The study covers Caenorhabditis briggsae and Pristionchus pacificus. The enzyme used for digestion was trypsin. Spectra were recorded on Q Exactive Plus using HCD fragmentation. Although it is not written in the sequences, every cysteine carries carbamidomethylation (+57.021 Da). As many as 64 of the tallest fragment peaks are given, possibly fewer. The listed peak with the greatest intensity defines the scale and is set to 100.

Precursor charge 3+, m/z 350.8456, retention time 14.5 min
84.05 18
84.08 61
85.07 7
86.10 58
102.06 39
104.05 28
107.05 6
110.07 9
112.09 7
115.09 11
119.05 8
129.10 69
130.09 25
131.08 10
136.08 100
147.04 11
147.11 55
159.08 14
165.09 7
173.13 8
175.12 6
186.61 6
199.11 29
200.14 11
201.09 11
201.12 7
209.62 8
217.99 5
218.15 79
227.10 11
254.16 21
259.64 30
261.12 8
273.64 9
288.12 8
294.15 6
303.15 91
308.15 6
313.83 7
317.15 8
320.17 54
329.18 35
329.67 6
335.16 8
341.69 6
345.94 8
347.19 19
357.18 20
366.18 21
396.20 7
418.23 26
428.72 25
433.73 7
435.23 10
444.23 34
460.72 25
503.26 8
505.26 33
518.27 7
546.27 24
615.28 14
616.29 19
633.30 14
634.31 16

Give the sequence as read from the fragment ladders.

Precursor record: m/z 350.8456 | charge 3+ | neutral mass 1049.515 Da.

With water plus a proton (19.018) as the starting point, the y ladder from the C-terminus reads:
y1 147.11: +128.09 = K
y2 218.15: +71.04 = A
y3 347.19: +129.04 = E
y4 418.23: +71.04 = A
y5 505.26: +87.03 = S
y6 634.31: +129.05 = E
Difference between MH+ and the last y ion: 416.21 = an open gap

b ions read from the N-terminal end; the starting point is a proton (1.007):
b2 320.17: +319.16 = a gap that could be R + Y
b4 546.27: +226.10 = a gap that could be E + P
b5 633.30: +87.03 = S

b 320.17 plus y 634.31 differs from the neutral mass plus two protons by 97.05 = P

Result: [gap 319.16]PESAEAK, incomplete where a mass is shown.

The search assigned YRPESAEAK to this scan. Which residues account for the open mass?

- YR: calculated 319.164, observed 319.16
Calculated mass 1049.514 Da; observed 1049.515 Da.

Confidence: 0.99
Peak identities: 84.05 (imm E-H2O), 84.08 (imm K-NH3), 102.06 (imm E), 112.09 (imm R-NH3), 129.10 (y1-H2O), 130.09 (y1-NH3), 131.08 (internal SA-CO), 136.08 (imm Y), 147.11 (y1), 159.08 (internal SA), 165.09 (y3-H2O++), 199.11 (internal PE-CO), 200.14 (y2-H2O), 201.09 (internal AE), 201.12 (y2-NH3), 209.62 (y4++), 218.15 (y2), 227.10 (internal PE), 254.16 (internal RP), 273.64 (b4++), 288.12 (internal ESA), 303.15 (b2-NH3), 308.15 (b5-H2O++), 317.15 (b5++), 320.17 (b2), 329.18 (y3-H2O), 347.19 (y3), 357.18 (y7-H2O++), 366.18 (y7++), 418.23 (y4), 435.23 (y8-H2O++), 444.23 (y8++), 505.26 (y5), 518.27 (a4), 546.27 (b4), 615.28 (b5-H2O), 616.29 (y6-H2O), 633.30 (b5), 634.31 (y6)